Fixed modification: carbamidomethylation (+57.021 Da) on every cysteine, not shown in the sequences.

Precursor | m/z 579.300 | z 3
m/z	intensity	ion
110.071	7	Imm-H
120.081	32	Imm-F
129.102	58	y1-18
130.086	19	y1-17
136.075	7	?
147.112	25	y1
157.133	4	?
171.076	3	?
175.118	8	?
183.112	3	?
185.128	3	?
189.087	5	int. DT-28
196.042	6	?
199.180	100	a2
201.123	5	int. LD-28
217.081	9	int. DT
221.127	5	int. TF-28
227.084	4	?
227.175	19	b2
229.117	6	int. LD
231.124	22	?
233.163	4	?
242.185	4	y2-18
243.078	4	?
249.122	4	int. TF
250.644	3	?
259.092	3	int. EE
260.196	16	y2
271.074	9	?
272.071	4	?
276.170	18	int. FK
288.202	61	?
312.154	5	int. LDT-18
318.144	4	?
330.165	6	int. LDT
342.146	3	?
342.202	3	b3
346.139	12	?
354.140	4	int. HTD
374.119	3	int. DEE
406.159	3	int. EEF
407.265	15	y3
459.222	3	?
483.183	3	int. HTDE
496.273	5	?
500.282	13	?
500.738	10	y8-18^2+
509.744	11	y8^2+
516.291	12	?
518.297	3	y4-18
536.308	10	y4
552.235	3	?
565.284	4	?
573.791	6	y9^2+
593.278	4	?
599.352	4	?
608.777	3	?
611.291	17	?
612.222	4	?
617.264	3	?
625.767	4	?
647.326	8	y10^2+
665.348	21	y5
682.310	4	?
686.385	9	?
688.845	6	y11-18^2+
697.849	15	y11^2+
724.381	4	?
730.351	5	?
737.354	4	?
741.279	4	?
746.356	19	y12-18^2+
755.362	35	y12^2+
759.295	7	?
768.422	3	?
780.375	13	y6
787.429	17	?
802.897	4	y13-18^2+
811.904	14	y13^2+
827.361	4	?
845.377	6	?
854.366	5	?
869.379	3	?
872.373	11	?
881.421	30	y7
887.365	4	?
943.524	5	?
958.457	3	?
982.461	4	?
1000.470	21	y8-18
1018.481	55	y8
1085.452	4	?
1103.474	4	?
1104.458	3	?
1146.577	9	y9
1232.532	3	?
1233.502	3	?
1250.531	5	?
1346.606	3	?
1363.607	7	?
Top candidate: LLDTFKHTDEEFLK
Assignment confidence: 99%
Mods: none; Monoisotopic mass: 1734.8829 Da; Share of listed intensity explained: 64%; Cleavages seen: 13 of 13; Source protein: Integrin-linked kinase-associated serine/threonine phosphatase 2C (ILKAP, Q9H0C8); Neutral mass: 1734.878 Da; Residues whose order the peaks leave open: none

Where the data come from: The specimen is from Homo sapiens. These are HCD spectra.